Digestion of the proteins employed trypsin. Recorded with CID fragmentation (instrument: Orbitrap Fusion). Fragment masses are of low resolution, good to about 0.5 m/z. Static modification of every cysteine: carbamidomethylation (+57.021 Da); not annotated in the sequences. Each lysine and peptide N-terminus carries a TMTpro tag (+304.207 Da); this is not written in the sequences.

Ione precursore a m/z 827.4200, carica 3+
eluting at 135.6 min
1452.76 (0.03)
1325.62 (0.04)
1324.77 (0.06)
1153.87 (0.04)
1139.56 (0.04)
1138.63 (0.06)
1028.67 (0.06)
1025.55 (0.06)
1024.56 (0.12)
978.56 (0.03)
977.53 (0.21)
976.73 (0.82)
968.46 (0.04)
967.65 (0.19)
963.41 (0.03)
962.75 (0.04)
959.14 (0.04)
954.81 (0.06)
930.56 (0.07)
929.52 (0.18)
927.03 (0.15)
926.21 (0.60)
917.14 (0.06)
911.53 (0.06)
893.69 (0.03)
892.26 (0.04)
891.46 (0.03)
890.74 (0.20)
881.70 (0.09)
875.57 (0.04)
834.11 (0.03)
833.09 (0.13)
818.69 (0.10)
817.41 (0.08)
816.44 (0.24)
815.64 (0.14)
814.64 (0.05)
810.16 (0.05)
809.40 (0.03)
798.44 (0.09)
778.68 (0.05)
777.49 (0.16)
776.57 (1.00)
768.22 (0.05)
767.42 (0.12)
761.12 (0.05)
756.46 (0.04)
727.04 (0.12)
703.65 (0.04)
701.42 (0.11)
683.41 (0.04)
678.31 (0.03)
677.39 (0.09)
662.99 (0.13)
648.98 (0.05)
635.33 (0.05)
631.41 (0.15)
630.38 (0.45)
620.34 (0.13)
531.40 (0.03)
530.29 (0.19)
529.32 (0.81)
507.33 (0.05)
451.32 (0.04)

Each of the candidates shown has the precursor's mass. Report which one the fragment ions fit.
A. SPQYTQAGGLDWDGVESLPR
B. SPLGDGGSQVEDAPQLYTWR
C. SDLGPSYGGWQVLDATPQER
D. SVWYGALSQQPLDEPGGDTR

C fits best. How many b and y ions match? 2 for A, 2 for B, 14 for C and 4 for D.

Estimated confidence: almost certain
Explained peaks: 507.33 is b2; 529.32 is y4; 530.29 is y4 13C; 620.34 is b3; 630.38 is y5; 631.41 is y5 13C; 662.99 is b10(2+) or y11-H2O(2+); 677.39 is b4; 678.31 is b4 13C; 683.41 is y6-H2O; 701.42 is y6; 727.04 is b11(2+); 756.46 is b5-H2O; 767.42 is b12-H2O(2+); 776.57 is b12(2+); 798.44 is y7-H2O; 816.44 is y7; 817.41 is y7 13C; 833.09 is b13(2+); 881.70 is b14-H2O(2+); 890.74 is b14(2+); 911.53 is y8-H2O; 917.14 is b15-H2O(2+); 926.21 is b15(2+); 929.52 is y8; 930.56 is y8 13C; 967.65 is b16-H2O(2+); 976.73 is b16(2+); 1024.56 is b7; 1025.55 is b7 13C; 1028.67 is y9; 1138.63 is b9; 1139.56 is b9 13C; 1324.77 is b10; 1325.62 is b10 13C; 1452.76 is b11